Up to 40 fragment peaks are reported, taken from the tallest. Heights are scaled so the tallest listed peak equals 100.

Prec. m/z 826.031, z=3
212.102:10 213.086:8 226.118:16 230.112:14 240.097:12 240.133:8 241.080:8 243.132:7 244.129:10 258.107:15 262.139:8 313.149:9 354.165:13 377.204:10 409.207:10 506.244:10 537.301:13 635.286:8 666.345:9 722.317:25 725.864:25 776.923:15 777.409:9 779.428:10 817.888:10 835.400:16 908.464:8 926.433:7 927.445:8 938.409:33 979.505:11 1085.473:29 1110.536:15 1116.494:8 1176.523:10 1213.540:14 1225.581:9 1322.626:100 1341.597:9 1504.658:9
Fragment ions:
- y8, 938.409
- y9, 1085.473
- y6, 722.317
- y7, 835.400
- b2, 258.107
- y10, 1213.540
- a2, 230.112
- b3-NH3, 354.165
- b2-H2O, 240.097
- y3, 377.204
- internal-DK, 244.129
- y4, 506.244
- y12, 1504.658
- y11, 1341.597
- b2-NH3, 241.080
- y5, 635.286
- internal-EL, 243.132
Leading candidate: QELEDNDKYQQFCLSEETEK, 0.99
Mods: none
Formula: C104H158N26O42S
Calculated monoisotopic mass: 2475.0748 Da
Matched intensity: 42%
Bonds covered: 11 of 19
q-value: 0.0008
Observed mass: 2475.071 Da

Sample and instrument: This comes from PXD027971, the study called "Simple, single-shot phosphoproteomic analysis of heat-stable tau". The study's record names Macaca mulatta and Rattus norvegicus. Sample conditions: material: dorsolateral prefrontal cortex; time: 15.5 years of age; age group: young; extract: heat-stable fraction, total lysate (unenriched). Digestion of the proteins employed trypsin. The mass spectrometer used for acquisition was Q Exactive.